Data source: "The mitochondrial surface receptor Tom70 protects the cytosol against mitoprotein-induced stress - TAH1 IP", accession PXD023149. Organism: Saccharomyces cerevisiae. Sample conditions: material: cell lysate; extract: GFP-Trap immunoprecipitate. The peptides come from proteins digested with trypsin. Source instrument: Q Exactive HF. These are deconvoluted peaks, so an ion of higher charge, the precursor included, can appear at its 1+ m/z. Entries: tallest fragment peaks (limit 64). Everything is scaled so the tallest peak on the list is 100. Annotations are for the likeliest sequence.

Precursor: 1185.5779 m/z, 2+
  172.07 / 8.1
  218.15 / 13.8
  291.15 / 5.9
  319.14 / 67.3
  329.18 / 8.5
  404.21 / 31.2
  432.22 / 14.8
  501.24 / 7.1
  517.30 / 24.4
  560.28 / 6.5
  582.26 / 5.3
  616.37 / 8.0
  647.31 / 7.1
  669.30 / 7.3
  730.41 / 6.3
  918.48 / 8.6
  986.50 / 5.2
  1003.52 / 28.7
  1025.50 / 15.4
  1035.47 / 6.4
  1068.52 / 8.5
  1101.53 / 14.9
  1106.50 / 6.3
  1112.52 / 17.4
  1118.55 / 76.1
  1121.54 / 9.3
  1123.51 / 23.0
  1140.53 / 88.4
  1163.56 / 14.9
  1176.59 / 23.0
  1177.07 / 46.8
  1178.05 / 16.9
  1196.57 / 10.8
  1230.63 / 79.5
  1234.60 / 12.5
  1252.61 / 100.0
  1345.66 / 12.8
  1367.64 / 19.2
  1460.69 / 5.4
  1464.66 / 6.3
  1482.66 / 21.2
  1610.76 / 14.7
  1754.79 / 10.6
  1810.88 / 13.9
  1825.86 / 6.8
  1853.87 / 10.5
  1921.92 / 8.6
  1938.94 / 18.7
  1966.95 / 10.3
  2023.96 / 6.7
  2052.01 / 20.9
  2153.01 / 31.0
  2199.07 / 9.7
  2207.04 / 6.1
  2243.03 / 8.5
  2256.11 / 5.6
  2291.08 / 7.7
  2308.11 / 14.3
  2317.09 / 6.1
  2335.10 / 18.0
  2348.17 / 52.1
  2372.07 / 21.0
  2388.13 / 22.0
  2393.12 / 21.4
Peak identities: 172.07 b2, 218.15 y2, 291.15 a3, 319.14 b3, 329.18 y3-H2O, 404.21 y4, 432.22 b4, 517.30 y5, 560.28 b5, 616.37 y6, 647.31 b6, 730.41 y7, 918.48 y9, 986.50 b9-NH3, 1003.52 b9, 1112.52 b21²⁺, 1123.51 b10-NH3, 1140.53 b10, 1177.07 prec-NH3²⁺, 1230.63 y12, 1367.64 y13, 1464.66 y14-H2O, 1482.66 y14, 1610.76 y15, 1754.79 b16, 1810.88 y17, 1825.86 a17, 1853.87 b17, 1921.92 y18-NH3, 1938.94 y18, 1966.95 b18, 2023.96 b19, 2052.01 y19, 2153.01 b20, 2199.07 y20, 2207.04 b21-NH3, 2256.11 y21
Candidate sequences:
#1 NGFIQSLKDDPSQSTNVLGEAK with a sodium ion in place of a proton (+21.982 Da) (unlocalised) (0.90)